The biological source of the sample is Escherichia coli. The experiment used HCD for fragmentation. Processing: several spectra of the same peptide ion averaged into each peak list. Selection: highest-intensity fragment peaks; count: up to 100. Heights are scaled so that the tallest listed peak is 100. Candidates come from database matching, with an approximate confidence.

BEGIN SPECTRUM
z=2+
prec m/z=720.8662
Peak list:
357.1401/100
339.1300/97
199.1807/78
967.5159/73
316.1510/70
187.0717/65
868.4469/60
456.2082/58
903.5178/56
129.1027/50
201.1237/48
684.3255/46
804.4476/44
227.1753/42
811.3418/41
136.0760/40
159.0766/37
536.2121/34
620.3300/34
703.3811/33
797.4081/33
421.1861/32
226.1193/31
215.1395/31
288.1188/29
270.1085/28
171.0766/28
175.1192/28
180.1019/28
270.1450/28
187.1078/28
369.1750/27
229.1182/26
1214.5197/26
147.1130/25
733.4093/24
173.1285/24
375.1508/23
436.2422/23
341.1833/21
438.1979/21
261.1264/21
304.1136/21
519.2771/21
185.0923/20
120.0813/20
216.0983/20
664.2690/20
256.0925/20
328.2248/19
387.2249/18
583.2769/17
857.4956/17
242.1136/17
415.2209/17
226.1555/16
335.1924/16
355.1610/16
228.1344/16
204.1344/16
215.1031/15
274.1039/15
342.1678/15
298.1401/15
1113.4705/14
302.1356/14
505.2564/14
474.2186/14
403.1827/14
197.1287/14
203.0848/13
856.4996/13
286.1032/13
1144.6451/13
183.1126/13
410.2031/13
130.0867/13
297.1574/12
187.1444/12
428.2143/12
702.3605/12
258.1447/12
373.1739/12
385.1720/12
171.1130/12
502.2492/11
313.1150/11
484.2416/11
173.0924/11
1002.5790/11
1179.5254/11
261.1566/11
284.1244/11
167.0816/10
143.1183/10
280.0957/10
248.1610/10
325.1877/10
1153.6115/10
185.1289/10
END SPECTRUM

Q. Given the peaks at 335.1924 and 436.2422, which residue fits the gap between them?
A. Gap: 101.0498 | Match: threonine (T) | Residue mass: 101.0477

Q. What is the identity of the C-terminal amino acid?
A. The residue is lysine (K).

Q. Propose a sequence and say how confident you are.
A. DATSVVALTM(+15.99)TSTK
Confidence: 99%
Next best: none found

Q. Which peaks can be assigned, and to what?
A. b4-H2O 357.14 | y9 967.52 | b2 187.07 | y8 868.45 | b5-H2O 456.21 | y9-CH4SO 903.52 | y1-H2O 129.10 | y6 684.33 | y8-CH4SO 804.45 | a2 159.08 | y6-CH4SO 620.33 | y7 797.41 | b3 288.12 | b3-H2O 270.11 | y1 147.11 | y7-CH4SO 733.41 | b4 375.15 | y4 436.24 | y5-CH4SO 519.28 | internal-TSVV 387.22 | y5 583.28 | y3 335.19 | b5 474.22 | y1-NH3 130.09 | y10-CH4SO 1002.58 | y2 248.16 | y11 1153.61

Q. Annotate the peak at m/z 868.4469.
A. At m/z 868.4469: y8, corresponding to the last 8 residues (ALTMTSTK), charge 1+.

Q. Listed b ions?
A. b2, b3, b4 and b5.

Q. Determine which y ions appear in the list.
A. y1, y2, y3, y4, y5, y6, y7, y8, y9 and y11.

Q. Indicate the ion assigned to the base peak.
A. mz=357.1401; ion=b4-H2O; description=the first 4 residues (DATS), charge 1+ after loss of water